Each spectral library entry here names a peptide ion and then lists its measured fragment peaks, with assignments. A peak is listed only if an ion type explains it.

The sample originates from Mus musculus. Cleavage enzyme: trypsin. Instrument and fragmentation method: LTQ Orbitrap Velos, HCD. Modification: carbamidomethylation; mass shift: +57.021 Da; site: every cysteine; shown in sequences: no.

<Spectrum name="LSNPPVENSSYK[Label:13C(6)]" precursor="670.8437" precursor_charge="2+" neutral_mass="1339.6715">
<MZ>1026.519 929.471 832.416 733.345 513.764 465.237 297.156 201.124 153.133 136.107 136.076 135.123</MZ>
<i>51.6 51.6 6.1 19.5 100.0 9.6 17.5 6.5 16.4 5.0 6.8 19.7</i>
<ion>"y9+" "y8+" "y7+" "y6+" "y9++" "y8++" "b3-H2O+" "b2+" "y1+" "y1-NH3+" "immonium Y" "y1-H2O+"</ion>
</Spectrum>
Confidence: high

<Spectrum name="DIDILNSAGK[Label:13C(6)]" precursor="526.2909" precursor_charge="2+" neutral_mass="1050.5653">
<MZ>823.460 708.437 595.352 482.268 465.239 456.246 368.225 344.144 281.192 229.118 228.135 227.176 210.155 202.084 201.123 199.181 153.133 136.107 135.123</MZ>
<i>18.9 6.6 18.3 10.4 3.7 1.3 8.5 12.4 5.8 20.2 1.8 3.2 7.9 1.2 100.0 1.3 4.5 3.0 5.8</i>
<ion>"y8+" "y7+" "y6+" "y5+" "y5-NH3+" "int DILN" "y4+" "b3+" "y3+" "b2+" "int LN" "int IL" "y2+" "int NS" "a2+" "int IL-CO" "y1+" "y1-NH3+" "y1-H2O+"</ion>
</Spectrum>
Confidence: high